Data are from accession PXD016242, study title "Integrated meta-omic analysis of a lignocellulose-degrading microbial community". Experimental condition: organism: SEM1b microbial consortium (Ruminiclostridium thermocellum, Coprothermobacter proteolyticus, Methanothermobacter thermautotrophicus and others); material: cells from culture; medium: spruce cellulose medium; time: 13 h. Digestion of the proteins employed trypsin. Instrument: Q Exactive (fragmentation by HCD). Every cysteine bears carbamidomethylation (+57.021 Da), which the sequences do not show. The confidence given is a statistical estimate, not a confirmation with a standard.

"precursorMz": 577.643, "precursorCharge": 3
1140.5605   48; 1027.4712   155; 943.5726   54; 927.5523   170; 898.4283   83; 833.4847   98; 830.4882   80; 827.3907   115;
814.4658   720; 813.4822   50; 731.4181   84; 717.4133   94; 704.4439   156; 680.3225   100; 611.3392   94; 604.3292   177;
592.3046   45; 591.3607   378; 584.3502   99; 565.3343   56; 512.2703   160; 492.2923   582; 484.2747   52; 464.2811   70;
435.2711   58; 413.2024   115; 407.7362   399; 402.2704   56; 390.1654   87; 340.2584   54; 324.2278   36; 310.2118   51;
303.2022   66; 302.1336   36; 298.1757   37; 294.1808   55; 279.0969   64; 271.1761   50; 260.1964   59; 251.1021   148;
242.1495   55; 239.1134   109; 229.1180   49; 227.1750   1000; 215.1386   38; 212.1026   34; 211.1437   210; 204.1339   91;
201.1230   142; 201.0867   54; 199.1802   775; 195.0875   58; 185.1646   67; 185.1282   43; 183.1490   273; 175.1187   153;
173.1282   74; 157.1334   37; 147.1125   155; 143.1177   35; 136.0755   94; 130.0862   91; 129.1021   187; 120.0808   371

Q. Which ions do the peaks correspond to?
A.
mz,ion
175.1187,y1
435.2711,y3
492.2923,y4
591.3607,y5
704.4439,y6
833.4847,y7
680.3225,b6
827.3907,b7
898.4283,b8
1027.4712,b9
1140.5605,b10
271.1761,y2-NH3
120.0808,Imm-F
136.0755,Imm-Y

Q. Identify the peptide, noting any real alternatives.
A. {"KYTTGEFAELVGFIR": 0.99}